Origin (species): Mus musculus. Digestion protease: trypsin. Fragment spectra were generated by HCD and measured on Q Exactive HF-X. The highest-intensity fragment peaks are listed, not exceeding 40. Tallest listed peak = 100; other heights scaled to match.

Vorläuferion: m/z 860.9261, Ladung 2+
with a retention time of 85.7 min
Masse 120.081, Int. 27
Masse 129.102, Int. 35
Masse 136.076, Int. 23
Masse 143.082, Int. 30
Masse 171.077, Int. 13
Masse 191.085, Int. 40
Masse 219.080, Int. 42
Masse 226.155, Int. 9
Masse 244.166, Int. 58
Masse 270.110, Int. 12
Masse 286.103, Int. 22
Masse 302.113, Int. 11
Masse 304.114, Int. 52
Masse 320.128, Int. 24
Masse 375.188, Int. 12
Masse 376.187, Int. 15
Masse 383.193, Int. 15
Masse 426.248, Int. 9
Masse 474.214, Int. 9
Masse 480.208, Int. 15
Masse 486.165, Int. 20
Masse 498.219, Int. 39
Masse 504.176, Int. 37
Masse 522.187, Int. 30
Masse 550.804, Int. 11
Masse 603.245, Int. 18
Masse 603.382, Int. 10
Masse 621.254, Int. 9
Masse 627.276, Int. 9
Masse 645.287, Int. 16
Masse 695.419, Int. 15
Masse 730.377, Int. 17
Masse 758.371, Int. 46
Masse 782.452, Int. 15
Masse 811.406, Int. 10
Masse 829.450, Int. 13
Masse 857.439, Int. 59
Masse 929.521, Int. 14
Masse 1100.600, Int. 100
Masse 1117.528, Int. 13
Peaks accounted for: 244.166 -> y(2), 603.382 -> y(5), 1100.600 -> y(10), 550.804 -> y(10)²⁺, 219.080 -> b(2), 320.128 -> b(3), 522.187 -> b(5), 621.254 -> b(6), 129.102 -> y(1)-H2O, 226.155 -> y(2)-H2O, 302.113 -> b(3)-H2O, 504.176 -> b(5)-H2O, 603.245 -> b(6)-H2O, 191.085 -> a(2), 270.110 -> PGD internal, 286.103 -> TSD-H2O internal, 304.114 -> TSD internal, 376.187 -> LDF internal, 383.193 -> PGDL internal, 498.219 -> PGDLD internal, 645.287 -> PGDLDF internal, 120.081 -> imm. F
Putative IDs:
#1 SMTSDVPGDLDFLVPK, probable
Observed mass: 1719.838 Da; Stretches of unproven order: S1-M2, S4-D5, P7-D11, F12-V14, P15-K16
Likely co-fragmented peptide: GLPYRATENDIYNFFSPLNPVR/3 at m/z 861.77, with 695.419 -> y(6), 782.452 -> y(7), 929.521 -> y(8), 1117.528 -> b(10)